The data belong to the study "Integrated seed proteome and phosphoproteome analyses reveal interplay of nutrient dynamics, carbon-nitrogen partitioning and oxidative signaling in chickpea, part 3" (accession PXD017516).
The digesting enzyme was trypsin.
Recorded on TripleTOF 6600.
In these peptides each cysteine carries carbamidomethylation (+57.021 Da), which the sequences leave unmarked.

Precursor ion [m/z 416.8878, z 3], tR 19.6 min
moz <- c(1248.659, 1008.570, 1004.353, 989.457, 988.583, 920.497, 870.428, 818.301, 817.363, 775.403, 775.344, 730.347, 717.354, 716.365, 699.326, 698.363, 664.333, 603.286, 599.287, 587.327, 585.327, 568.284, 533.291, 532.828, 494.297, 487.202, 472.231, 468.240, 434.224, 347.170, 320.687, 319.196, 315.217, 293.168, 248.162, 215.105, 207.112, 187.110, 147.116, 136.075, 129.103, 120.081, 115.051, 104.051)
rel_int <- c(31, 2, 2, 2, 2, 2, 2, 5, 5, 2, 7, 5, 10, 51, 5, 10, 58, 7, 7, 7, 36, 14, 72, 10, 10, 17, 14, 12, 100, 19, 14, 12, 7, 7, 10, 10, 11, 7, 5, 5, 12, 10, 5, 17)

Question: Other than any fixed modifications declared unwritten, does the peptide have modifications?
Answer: Negative.

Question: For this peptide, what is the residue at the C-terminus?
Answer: That is lysine (K).

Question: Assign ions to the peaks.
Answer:
147.116,y1
248.162,y2
319.196,y3
434.224,y4
533.291,y5
664.333,y6
568.284,y10^2
585.327,b5
293.168,b5^2
716.365,b6
129.103,y1-H2O
989.457,y9-H2O
698.363,b6-H2O
699.326,b6-NH3
1248.659,precursor
104.051,immonium M

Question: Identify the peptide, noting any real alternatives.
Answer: IKDVEMVDATK
Confidence: 99%

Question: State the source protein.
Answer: Nucleolin 2 isoform X1 (LOC101502047, A0A3Q7XU17), residues 373 to 383.

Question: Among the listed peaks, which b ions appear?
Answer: b5 and b6.

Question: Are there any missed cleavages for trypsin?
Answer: After K2; 1 in total.

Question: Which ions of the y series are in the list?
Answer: y1, y2, y3, y4, y5, y6 and y10.